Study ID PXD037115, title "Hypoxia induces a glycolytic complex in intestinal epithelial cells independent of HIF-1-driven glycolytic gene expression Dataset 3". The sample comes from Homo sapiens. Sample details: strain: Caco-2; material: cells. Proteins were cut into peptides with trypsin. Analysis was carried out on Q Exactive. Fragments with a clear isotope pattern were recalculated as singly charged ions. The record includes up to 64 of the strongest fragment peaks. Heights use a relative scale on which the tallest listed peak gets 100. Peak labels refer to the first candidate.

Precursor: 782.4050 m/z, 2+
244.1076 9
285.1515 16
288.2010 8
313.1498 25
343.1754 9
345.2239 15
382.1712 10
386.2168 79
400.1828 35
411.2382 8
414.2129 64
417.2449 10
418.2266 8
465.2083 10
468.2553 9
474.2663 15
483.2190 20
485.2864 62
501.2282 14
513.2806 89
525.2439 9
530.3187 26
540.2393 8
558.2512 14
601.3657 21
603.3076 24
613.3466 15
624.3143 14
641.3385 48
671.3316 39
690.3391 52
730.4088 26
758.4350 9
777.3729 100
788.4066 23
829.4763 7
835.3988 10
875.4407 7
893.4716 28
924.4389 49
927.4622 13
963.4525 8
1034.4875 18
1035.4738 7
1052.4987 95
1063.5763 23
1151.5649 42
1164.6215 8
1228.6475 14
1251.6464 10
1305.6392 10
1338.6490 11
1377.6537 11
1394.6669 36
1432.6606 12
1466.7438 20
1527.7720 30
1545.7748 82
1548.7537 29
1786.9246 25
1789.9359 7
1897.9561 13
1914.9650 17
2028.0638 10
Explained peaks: [(671.3316, "b8"), (400.1828, "b5"), (893.4716, "y7"), (730.4088, "y6"), (313.1498, "b4"), (1063.5763, "y9"), (601.3657, "y5"), (483.2190, "b6-H2O"), (1466.7438, "y14"), (1034.4875, "b11"), (558.2512, "b7"), (501.2282, "b6"), (382.1712, "b5-H2O"), (1251.6464, "y11"), (417.2449, "y3"), (540.2393, "b7-H2O"), (288.2010, "y2"), (1164.6215, "y10")]
Candidate sequences:
1. PSGASTGIYEALELR, 99%
Modifications: none
Calculated mass: 1562.7940 Da
Precursor error: +0.9 ppm
Explained intensity: 21%
Bonds covered: 11 of 14
Neutral mass: 1562.795 Da
Order taken from the database: S2-A4, L14-R15